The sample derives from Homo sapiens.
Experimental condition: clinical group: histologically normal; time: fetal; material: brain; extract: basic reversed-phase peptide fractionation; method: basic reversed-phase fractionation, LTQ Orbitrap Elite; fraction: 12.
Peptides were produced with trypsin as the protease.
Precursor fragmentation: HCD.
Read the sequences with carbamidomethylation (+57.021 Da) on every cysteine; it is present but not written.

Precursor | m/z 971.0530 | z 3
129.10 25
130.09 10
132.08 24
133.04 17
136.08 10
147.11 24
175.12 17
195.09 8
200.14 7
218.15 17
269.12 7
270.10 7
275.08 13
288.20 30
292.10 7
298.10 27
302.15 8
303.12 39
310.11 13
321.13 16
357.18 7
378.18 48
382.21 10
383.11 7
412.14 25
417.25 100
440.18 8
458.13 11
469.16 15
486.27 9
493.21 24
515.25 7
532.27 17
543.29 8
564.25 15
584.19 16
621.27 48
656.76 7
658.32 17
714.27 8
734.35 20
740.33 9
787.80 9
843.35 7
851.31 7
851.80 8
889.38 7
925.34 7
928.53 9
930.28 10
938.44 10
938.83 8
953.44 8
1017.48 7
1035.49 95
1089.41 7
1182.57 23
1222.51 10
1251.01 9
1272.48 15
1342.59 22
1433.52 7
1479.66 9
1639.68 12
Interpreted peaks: 147.11 (y1); 218.15 (y2); 378.18 (y3); 493.21 (y4); 564.25 (y5); 621.27 (y6); 734.35 (y7); 938.44 (y9); 1035.49 (y10); 1182.57 (y11); 1342.59 (y12); 1479.66 (y13); 740.33 (y13^2); 1639.68 (y14); 275.08 (b2); 412.14 (b3); 469.16 (b4); 584.19 (b5); 930.28 (b8); 1272.48 (b12); 938.83 (b16^2); 1089.41 (b19^2); 129.10 (y1-H2O); 130.09 (y1-NH3); 200.14 (y2-H2O); 1017.48 (y10-H2O); 889.38 (y16-H2O^2); 195.09 (internal-HG); 270.10 (internal-CH-CO); 298.10 (internal-CH); 302.15 (internal-FPG); 310.11 (internal-HGN(deam)); 357.18 (internal-LGAD); 458.13 (internal-CHC); 543.29 (internal-PGFLGA); 133.04 (Imm-C(cam))
Candidate: NCHGN(deam)GECVSGVCHCFPGFLGADCAK - 99%
Mods: deamidation on N5
Chemical formula: C118H175N37O40S5
Calculated mass: 2910.1401 Da
Mass error: -1.0 ppm
Species: Homo sapiens
Observed mass: 2910.137 Da